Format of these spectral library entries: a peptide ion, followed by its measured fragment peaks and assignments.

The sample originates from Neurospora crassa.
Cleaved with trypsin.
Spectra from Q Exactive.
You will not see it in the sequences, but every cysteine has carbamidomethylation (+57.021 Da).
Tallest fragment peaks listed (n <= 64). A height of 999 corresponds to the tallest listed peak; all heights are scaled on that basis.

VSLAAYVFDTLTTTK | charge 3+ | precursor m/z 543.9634
[103.0550,41] [104.1070,37] [110.0720,39] [120.0810,999](immonium F)
[129.1030,132](y1-H2O) [130.0870,74](y1-NH3) [136.0760,354](immonium Y) [147.1130,121](y1)
[157.1340,50](int LA-CO) [159.0920,36] [159.1130,58](a2) [173.1300,95](int SL-CO)
[184.0740,201] [185.0930,59] [185.1290,70](int LA) [187.1080,58](b2)
[187.1440,83](int TL-CO) [201.1240,79](int SL) [207.1130,55](int AY-CO) [211.1450,31]
[215.1400,55](int TL) [217.0980,39] [219.1500,40] [230.1510,36](y2-H2O)
[235.1080,110](int AY) [235.1440,73](int YV-CO) [248.1610,119](y2) [254.1490,57](int SLA-H2O)
[256.1660,42](int LAA) [263.1040,101](int FD) [263.1390,36](int YV) [272.1610,123](int SLA)
[282.1820,61](b3-H2O) [298.1760,30] [306.1470,79](int AAY) [312.1560,56]
[325.1880,219] [343.1980,112](int SLAA) [346.1400,42](int FDT-H2O) [349.2080,157](y3)
[364.1490,41](int FDT) [371.2290,39](b4) [377.2200,34] [397.2460,35]
[405.2130,52](int AAYV) [413.2040,44] [424.2560,52](b5-H2O) [442.2670,45](b5)
[450.2560,204](y4) [488.2510,117] [489.2640,41] [506.2620,42]
[527.2630,164] [532.3220,53] [563.3430,83](y5) [587.3230,66](b6-H2O)
[605.3250,39](b6) [664.3900,196](y6) [761.4100,58](y7-H2O) [762.4030,30]
[779.4170,195](y7) [908.4680,43](y8-H2O) [909.4830,32] [926.4850,158](y8)
Confidence: 99%

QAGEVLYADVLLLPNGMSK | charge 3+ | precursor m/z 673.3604
[101.0720,85](a1) [102.0550,70](immonium E) [104.0540,80](immonium M) [110.0720,226]
[120.0810,381] [129.1030,397](y1-H2O) [130.0870,70](y1-NH3) [133.0610,138]
[136.0760,630](immonium Y) [147.1130,148](y1) [155.0820,71] [159.0920,128]
[159.1130,66] [173.1290,105] [175.1200,165] [183.1130,65]
[183.1500,133](int LP-CO) [184.0740,285] [185.1660,92](int VL-CO) [187.0720,222](int GE)
[187.1080,66] [199.1810,139](int LL-CO) [200.1400,220] [201.1240,93]
[211.1450,74](int LP) [212.1040,128](int PN) [213.1610,80](int VL) [227.1760,108](int LL)
[228.1350,87] [234.1460,126](y2) [235.1080,82](int YA) [244.1660,89]
[269.1260,251](int PNG) [286.1400,97](int GEV) [307.1410,84] [324.1660,66]
[350.1360,171](int YAD) [357.1780,80](int AGEV) [369.1410,119](b4-NH3) [372.1710,97]
[379.2090,68] [386.1670,77](b4) [400.1670,109](int PNGM) [422.2080,159](y4)
[467.2290,92](b5-H2O) [468.2090,199](b5-NH3) [478.2770,80] [485.2390,121](b5)
[536.2530,121](y5) [580.3160,76](b6-H2O) [581.2990,154](b6-NH3) [595.8090,92]
[598.3290,188](b6) [615.2920,88](y6-H2O) [616.2790,115](y6-NH3) [633.3050,999](y6)
[722.4070,86] [746.3880,262](y7) [761.3920,93](b7) [859.4760,161](y8)
[883.4240,69] [929.4370,112](b9-H2O) [947.4500,222](b9) [972.5590,91](y9)
Confidence: 99%

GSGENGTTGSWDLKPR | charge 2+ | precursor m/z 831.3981
[110.0720,217] [112.0870,51](immonium R-NH3) [129.1030,568] [158.0930,73](y1-NH3)
[159.0770,47] [159.0920,49](immonium W) [175.1200,999](y1) [184.0720,140](b3-H2O)
[187.0720,150] [200.1400,53] [201.1230,66] [216.0990,250]
[226.0850,48] [226.1190,77] [244.0930,79] [255.1480,64](y2-NH3)
[267.1080,251] [271.1770,56] [272.1720,789](y2) [274.1880,251]
[283.1400,53] [303.1330,50] [315.1130,65] [328.1150,63]
[340.1620,52] [345.1400,193] [348.1670,57] [354.2160,53]
[366.1780,228] [400.2670,229](y3) [410.1310,59] [411.2360,308]
[414.1790,80] [421.2200,79] [424.1470,52] [428.1440,59](b5-NH3)
[439.2300,221] [450.2340,134] [468.2570,142] [486.2660,179]
[506.2340,53] [513.3520,461](y4) [539.3310,193] [567.3270,517]
[628.3750,150](y5) [702.3590,363] [719.3790,77] [730.3860,130]
[785.3960,80] [788.4400,48] [802.4150,298] [803.4340,335]
[813.4170,170] [814.4380,189] [901.4770,160] [958.5120,494](y8)
[976.5340,133] [1059.5601,372](y9) [1148.5770,145] [1160.6190,269]
[1217.6290,276](y11) [1218.6060,169] [1219.6180,190] [1331.6520,77]
Confidence: 99%

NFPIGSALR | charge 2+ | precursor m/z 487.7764
[101.0720,37] [110.0720,151] [115.0870,40] [120.0810,687](immonium F)
[129.1030,174] [130.0660,296] [132.0810,44] [136.0760,263]
[143.1180,36] [147.1130,35] [157.1340,84](int AL-CO) [158.0930,85](y1-NH3)
[159.0920,203] [170.0600,90] [172.0770,84] [175.0880,180]
[175.1190,535](y1) [183.1350,32] [183.1500,549](int PI-CO) [185.1290,88](int AL)
[199.1810,557] [200.1440,76] [201.1240,35] [211.1450,98](int PI)
[217.0980,253] [226.1220,32] [227.1550,39] [227.1750,258]
[233.1300,41] [234.1240,773](a2) [251.1040,217] [255.1490,150]
[262.1190,42](b2) [271.1780,33](y2-NH3) [272.1760,119] [276.1670,94]
[278.1500,33] [287.1350,30] [288.2050,34](y2) [297.1240,36]
[298.2140,35] [301.1270,77] [321.1560,51] [329.1850,32](int IGSA)
[357.2170,99](y7 2+) [414.2130,45] [418.2060,168] [426.2350,35](int PIGSA)
[435.2370,456] [456.2930,34] [503.2950,922](y5) [564.2740,85]
[616.3810,430](y6) [617.3750,94] [673.3930,114] [677.3640,201]
[695.4230,40](y7-H2O) [696.4020,94](y7-NH3) [713.3190,40] [713.4330,999](y7)
[748.3990,821] [786.4730,33] [787.4890,35] [861.4830,212]
Confidence: 98%

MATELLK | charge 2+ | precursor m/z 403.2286
[101.0720,30] [102.0560,31](immonium E) [104.0540,999](immonium M) [106.0500,18]
[110.0720,306] [120.0820,148] [127.0870,36] [129.1030,452](y1-H2O)
[130.0690,375] [130.0870,272](y1-NH3) [145.0970,18](int AT-CO) [147.1130,419](y1)
[147.1440,17] [155.0820,107](int AT-H2O) [158.0640,29] [159.0930,23]
[166.5430,17] [173.0930,100](int AT) [173.1290,111] [175.0900,587](a2)
[175.1190,82] [178.1350,25] [197.1280,27] [199.1810,73](int LL-CO)
[203.0850,89](b2) [203.1040,72](int TE-CO) [207.1120,32] [213.0880,26](int TE-H2O)
[215.1400,22](int EL-CO) [223.1560,165] [227.1760,22](int LL) [231.0980,405](int TE)
[242.1870,43](y2-H2O) [243.1350,71](int EL) [251.1510,67] [260.1970,327](y2)
[262.4850,18] [266.1500,18] [268.1640,25] [284.1250,327](int ATE-H2O)
[302.1360,295](int ATE) [343.2360,27] [344.1830,306](int TEL) [352.1840,23]
[353.2540,21] [373.2820,259](y3) [379.2250,21] [385.1700,30]
[387.2250,73] [397.2080,137] [415.2210,182](int ATEL) [473.2180,18]
[484.3140,33](y4-H2O) [498.2570,36] [502.3240,75](y4) [510.2890,103]
[555.3610,175] [587.3240,23] [603.3700,257](y5) [613.3530,25]
[656.4000,92](y6-H2O) [674.4090,351](y6)
Confidence: 99%

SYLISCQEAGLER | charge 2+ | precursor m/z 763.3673
[101.0720,18](immonium Q) [102.0550,18](immonium E) [105.0670,20] [110.0720,18]
[120.0810,143] [127.0870,22] [129.1030,63] [130.0870,21]
[133.0440,19](immonium C(cam)) [136.0760,116](immonium Y) [147.1130,19] [155.0820,44]
[175.1200,216](y1) [178.0870,14] [199.1810,148](int LI-CO) [201.1240,55](int IS)
[216.0980,12] [218.1500,17] [223.1080,799](a2) [226.1200,18]
[227.1750,43](int LI) [233.1660,140] [248.0700,19](int SC) [249.1590,19]
[251.1030,999](b2) [254.1500,58] [261.1590,51] [272.1600,19]
[287.1360,11](y2-NH3) [289.0970,18](int CQ) [304.1610,43](y2) [314.2070,42](int LIS)
[319.1650,53] [320.1260,12] [329.1440,13](int QEA) [343.1430,17]
[343.1980,22] [346.1780,15](b3-H2O) [364.1430,16] [364.1880,403](b3)
[381.2130,15] [417.2460,12](y3) [418.1420,17](int CQE) [449.2800,12]
[457.2360,14](y4-NH3) [474.2670,120](y4) [481.7240,13](y8 2+) [545.3070,208](y5)
[674.3510,110](y6) [785.3740,59](y7-NH3) [802.4080,131](y7) [922.4640,12]
[958.4500,15] [962.4370,217](y8) [1019.4530,11] [1031.4500,53](y9-H2O)
[1032.4410,54](y9-NH3) [1033.4720,12] [1049.4700,903](y9) [1052.5250,19]
[1162.5560,263](y10) [1164.5380,54] [1266.5560,14] [1275.6210,49]
Confidence: 99%